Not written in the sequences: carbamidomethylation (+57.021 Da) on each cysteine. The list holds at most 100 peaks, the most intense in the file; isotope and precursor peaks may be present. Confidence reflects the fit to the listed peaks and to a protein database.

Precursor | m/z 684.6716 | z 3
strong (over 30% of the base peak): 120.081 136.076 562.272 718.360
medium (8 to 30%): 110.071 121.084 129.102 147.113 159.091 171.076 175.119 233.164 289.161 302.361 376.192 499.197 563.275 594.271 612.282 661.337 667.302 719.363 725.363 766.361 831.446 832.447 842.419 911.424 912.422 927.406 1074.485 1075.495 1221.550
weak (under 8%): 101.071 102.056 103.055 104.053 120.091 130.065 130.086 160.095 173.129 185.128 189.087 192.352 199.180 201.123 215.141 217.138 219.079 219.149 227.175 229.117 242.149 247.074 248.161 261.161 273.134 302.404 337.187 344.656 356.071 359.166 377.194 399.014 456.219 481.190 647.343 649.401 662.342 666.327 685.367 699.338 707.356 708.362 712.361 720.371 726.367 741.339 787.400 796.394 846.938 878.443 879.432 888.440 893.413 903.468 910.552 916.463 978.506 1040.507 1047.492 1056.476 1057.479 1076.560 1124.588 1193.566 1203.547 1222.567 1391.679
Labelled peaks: 175.119 is y1 | 289.161 is y3 | 376.192 is y4 | 562.272 is y5 | 661.337 is y6 | 718.360 is y7 | 831.446 is y8 | 978.506 is y9 | 499.197 is b4 | 612.282 is b5 | 725.363 is b6 | 796.394 is b7 | 911.424 is b8 | 456.219 is b8²⁺ | 1074.485 is b9 | 1221.550 is b10 | 1391.679 is b12 | 359.166 is y4-NH3 | 712.361 is y13-NH3²⁺ | 481.190 is b4-H2O | 594.271 is b5-H2O | 707.356 is b6-H2O | 893.413 is b8-H2O | 1056.476 is b9-H2O | 1203.547 is b10-H2O | 102.056 is a1 | 1193.566 is a10 | 185.128 is int. LA | 199.180 is int. IL-CO | 215.141 is int. TI | 227.175 is int. IL | 233.164 is int. FL-CO | 261.161 is int. FL | 104.053 is imm(M) | 110.071 is imm(H) | 120.081 is imm(F) | 136.076 is imm(Y) | 159.091 is imm(W) | 121.084 is imm(F) 13C | 160.095 is imm(W) 13C | 377.194 is y4 13C | 563.275 is y5 13C | 662.342 is y6 13C | 719.363 is y7 13C | 720.371 is y7 13C2 | 726.367 is b6 13C | 832.447 is y8 13C | 912.422 is b8 13C | 1057.479 is b9-H2O 13C | 1075.495 is b9 13C | 1222.567 is b10 13C
Peptide: EMHTILADYFLGVWSGGR (99%)
Mods: none
Theoretical neutral mass: 2050.9935 Da
Error: -0.2 ppm
Explained intensity: 74%
Cleavages seen: 13 of 17
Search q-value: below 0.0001
Neutral mass: 2050.993 Da
Stretches of unproven order: E1-T4

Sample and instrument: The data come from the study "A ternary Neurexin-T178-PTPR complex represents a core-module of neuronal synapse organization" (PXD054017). The study covers Mus musculus and Rattus norvegicus. Protease for the digest: trypsin. Note that fragmentation was by HCD.